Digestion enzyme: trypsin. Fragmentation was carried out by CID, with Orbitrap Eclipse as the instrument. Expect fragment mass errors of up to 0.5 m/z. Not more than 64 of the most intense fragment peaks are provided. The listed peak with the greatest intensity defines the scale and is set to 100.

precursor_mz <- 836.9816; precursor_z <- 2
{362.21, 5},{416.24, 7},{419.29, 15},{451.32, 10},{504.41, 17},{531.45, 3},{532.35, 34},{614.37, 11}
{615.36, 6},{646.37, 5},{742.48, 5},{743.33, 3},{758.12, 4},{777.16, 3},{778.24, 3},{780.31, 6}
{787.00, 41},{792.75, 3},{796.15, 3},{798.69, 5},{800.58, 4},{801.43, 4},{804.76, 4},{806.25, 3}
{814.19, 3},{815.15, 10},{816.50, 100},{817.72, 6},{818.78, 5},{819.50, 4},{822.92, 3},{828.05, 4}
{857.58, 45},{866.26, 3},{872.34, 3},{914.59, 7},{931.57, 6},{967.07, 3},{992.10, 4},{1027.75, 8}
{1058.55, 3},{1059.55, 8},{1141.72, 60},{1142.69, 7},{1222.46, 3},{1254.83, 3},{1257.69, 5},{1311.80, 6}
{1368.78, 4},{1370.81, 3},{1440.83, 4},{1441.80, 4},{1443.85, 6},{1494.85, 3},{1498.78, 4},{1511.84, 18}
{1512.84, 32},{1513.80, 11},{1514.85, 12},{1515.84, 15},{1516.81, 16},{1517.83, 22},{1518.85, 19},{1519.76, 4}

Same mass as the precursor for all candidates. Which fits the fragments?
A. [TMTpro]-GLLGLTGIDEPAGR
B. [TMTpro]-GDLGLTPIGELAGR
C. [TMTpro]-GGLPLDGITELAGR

Choose C, [TMTpro]-GGLPLDGITELAGR. How many b and y ions does each candidate match? 7 for A, 7 for B and 18 for C.

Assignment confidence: secure, 99%
Peak identities:
y8 816.50
y11 1141.72
b6 857.58
b3 532.35
a3 504.41
b2 419.29
b8 1027.75
y4 416.24
y11 isotope 1142.69
b7 914.59
y9 931.57
y13 1311.80
y6 646.37
b1 362.21
b10 1257.69
b13 1498.78
b12 1441.80
parent-H2O 2+ 828.05
y12 1254.83
b11 1370.81